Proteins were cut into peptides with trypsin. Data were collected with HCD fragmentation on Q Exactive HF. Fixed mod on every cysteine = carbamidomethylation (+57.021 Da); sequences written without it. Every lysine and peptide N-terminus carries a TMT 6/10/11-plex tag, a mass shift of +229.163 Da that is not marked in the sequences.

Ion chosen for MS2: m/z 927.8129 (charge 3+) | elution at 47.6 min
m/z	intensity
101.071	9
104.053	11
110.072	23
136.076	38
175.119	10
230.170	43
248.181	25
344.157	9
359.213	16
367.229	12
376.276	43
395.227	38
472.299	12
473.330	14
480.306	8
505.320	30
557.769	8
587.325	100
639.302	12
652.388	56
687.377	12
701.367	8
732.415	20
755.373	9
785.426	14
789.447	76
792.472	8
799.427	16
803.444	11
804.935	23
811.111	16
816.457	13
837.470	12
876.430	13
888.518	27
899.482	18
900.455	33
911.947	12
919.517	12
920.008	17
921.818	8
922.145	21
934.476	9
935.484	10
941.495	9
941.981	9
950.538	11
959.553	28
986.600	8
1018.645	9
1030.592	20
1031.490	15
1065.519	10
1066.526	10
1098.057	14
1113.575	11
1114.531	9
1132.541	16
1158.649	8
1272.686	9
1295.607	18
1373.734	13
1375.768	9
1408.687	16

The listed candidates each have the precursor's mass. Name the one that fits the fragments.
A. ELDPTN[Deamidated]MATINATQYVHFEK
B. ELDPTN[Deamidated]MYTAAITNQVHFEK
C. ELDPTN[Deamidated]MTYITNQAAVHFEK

Best fit: C
Compare the matched b and y ions: 15 for A, 16 for B and 24 for C.

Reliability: confident
Ions assigned:
b3 587.325
y4 789.447
y3 652.388
cleaved tag 230.170
y1 376.276
Y immonium 136.076
y4^2+ 395.227
b6 900.455
y2 505.320
y6 959.553
y5 888.518
H immonium 110.072
precursor-17^3+ 922.145
y7 1030.592
b9 1295.607
b8 1132.541
b10 1408.687
b1 359.213
b7 1031.490
y17^2+ 1098.057
b5 785.426
y10 1373.734
b2 472.299
y10^2+ 687.377
M immonium 104.053
b17^2+ 1065.519
y9 1272.686
Q immonium 101.071
y14^2+ 941.495
b8-18 1114.531
internal TNQ 344.157
y8 1158.649
precursor-18^3+ 921.818